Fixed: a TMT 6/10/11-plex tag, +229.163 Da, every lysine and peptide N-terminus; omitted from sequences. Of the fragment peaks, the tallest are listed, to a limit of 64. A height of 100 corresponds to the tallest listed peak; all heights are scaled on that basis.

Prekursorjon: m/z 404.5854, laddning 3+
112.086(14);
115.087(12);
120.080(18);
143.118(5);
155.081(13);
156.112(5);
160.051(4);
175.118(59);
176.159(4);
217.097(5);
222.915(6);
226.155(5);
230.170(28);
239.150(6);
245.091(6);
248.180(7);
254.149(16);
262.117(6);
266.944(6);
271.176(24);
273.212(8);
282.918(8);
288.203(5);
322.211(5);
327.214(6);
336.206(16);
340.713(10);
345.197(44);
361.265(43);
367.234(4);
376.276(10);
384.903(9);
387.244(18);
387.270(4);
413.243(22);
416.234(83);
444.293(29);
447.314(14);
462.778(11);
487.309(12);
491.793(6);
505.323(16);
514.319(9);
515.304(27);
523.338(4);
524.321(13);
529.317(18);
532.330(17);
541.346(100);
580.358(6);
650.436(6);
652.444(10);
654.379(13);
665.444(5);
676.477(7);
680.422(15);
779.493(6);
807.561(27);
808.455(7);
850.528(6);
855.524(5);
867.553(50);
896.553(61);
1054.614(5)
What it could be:
- DAVRPGVLR (firm, 99%)
PTMs: only the fixed ones | Chemical formula: C50[13C]4H95N16[15N]O14 | Bond coverage: 8 of 8 | Protein match: 2-aminoethanethiol dioxygenase (ADO, A0A8C0PS52) | Position in protein: 163-171 | Taxon: Canis lupus | Observed mass: 1210.734 Da
Assignments:
- imm R-17, 112.086
- internal PG, 155.081
- y1, 175.118
- cleaved tag, 230.170
- internal PGV, 254.149
- y5(2+), 271.176
- y2, 288.203
- internal AVR, 327.214
- b4(2+), 336.206
- y6-17(2+), 340.713
- b1, 345.197
- internal PGVL, 367.234
- y3, 387.270
- b6(2+), 413.243
- b2, 416.234
- y4, 444.293
- b7(2+), 462.778
- a3, 487.309
- b3, 515.304
- y5-17, 524.321
- y5, 541.346
- b4-17, 654.379
- y6-17, 680.422
- y7-17, 779.493
- b6-17, 808.455
- y8-17, 850.528
- y8, 867.553

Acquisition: The biological material was derived from Canis lupus familiaris. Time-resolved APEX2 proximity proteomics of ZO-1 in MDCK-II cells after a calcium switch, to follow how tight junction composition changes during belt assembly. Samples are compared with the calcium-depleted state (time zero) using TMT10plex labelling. The sample: strain: MDCK-II. The protease used was trypsin. Mass spectrometer: Orbitrap Fusion Lumos.